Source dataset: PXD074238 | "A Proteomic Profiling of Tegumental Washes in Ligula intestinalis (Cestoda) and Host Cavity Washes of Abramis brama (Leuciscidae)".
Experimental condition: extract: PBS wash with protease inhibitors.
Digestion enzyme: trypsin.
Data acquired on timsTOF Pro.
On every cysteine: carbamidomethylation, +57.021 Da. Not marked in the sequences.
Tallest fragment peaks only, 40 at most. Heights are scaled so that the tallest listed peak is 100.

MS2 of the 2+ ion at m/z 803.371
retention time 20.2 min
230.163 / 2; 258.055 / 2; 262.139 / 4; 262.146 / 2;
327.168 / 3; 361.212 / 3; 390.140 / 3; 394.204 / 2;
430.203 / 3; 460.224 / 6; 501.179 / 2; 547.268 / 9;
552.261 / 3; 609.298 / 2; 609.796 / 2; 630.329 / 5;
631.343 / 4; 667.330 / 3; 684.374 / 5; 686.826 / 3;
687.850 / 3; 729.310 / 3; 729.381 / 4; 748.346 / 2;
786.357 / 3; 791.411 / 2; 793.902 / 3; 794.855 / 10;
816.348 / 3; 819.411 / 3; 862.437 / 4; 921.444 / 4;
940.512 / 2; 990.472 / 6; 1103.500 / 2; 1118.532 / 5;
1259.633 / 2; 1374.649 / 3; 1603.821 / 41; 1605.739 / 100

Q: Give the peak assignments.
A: 262.139 is y2 | 361.212 is y3 | 547.268 is y5 | 990.472 is y9 | 1118.532 is y10 | 609.298 is y11++ | 816.348 is b7 | 794.855 is prec-NH3++ | 1605.739 is prec | 609.796 is y11++ M+1

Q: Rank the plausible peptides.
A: ICDVQEADKADVDK (99%)

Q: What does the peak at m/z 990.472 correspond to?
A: Peak m/z 990.472 -> y9: the last 9 residues (EADKADVDK), charge 1+.

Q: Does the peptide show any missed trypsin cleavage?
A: missed=1; after K9.

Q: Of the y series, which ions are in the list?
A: y2, y3, y5, y9, y10 and y11.

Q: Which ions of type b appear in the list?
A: b7.